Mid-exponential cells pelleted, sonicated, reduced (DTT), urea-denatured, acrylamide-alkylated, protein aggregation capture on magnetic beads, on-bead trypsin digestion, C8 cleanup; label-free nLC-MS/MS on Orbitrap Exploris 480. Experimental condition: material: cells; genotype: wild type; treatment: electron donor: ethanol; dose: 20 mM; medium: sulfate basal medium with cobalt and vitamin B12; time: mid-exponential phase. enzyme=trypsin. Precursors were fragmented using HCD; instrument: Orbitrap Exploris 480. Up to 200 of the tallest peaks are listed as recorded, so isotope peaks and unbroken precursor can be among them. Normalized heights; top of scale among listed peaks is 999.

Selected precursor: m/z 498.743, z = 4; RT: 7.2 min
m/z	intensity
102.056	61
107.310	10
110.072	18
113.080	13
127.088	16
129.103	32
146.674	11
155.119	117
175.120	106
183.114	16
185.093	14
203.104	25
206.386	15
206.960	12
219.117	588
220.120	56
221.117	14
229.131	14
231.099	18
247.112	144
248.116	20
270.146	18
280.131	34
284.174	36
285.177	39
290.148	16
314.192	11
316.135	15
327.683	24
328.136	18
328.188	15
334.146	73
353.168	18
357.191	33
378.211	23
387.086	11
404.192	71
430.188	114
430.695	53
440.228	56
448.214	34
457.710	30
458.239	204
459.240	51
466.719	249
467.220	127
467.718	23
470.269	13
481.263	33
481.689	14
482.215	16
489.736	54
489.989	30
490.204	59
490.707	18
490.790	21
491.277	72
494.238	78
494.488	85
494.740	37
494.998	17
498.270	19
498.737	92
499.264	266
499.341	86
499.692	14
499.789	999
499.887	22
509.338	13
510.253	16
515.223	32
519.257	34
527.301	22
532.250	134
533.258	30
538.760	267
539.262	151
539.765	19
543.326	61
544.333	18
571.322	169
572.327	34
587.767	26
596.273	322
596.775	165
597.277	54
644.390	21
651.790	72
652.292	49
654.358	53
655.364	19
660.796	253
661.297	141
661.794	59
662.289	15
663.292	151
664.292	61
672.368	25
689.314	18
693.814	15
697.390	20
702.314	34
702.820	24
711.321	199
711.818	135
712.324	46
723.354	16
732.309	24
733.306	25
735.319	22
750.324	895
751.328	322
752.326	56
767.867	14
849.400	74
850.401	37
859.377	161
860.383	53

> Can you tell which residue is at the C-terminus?
Arginine (R).

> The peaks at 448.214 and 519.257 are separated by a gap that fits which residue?
Taking the difference yields 71.043, in agreement with alanine (A), residue mass 71.037.

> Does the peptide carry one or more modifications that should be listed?
None to report.

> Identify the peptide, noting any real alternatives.
RAETLTEDGQRSEASGER (confident)

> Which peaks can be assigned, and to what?
596.273: y11(2+) | 538.760: y10(2+) | 660.796: y12(2+) | 458.239: b4 | 711.321: y13(2+) | 571.322: b5 | 596.775: y11(2+) iso1 | 539.262: y10(2+) iso1 | 661.297: y12(2+) iso1 | 711.818: y13(2+) iso1 | 175.120: y1 | 494.488: precursor-NH3(4+) | 494.238: precursor-H2O(4+) | 651.790: y12-H2O(2+) | 102.056: imm. E | 543.326: a5 | 661.794: y12(2+) iso2 | 440.228: b4-H2O | 597.277: y11(2+) iso2 | 654.358: b6-H2O | 459.240: b4 iso1 | 652.292: y12-H2O(2+) iso1 | 712.324: y13(2+) iso2 | 494.740: precursor-NH3(4+) iso1 | 572.327: b5 iso1 | 702.314: y13-H2O(2+) | 519.257: y5 | 448.214: y4 | 357.191: b3 | 587.767: y11-NH3(2+) | 672.368: b6 | 327.683: b6-H2O(2+) | 702.820: y13-H2O(2+) iso1 | 735.319: y7 | 539.765: y10(2+) iso2 | 655.364: b6-H2O iso1 | 544.333: a5 iso1 | 510.253: y9(2+) | 316.135: y6-NH3(2+) | 328.188: b6-H2O(2+) iso1 | 767.867: y14(2+)
Probable second peptide in the scan: M(ox)VSMQNDR/2 at m/z 498.72, with 247.112: b2 | 290.148: y2 | 334.146: b3 | 404.192: y3 | 532.250: y4 | 663.292: y5 | 750.324: y6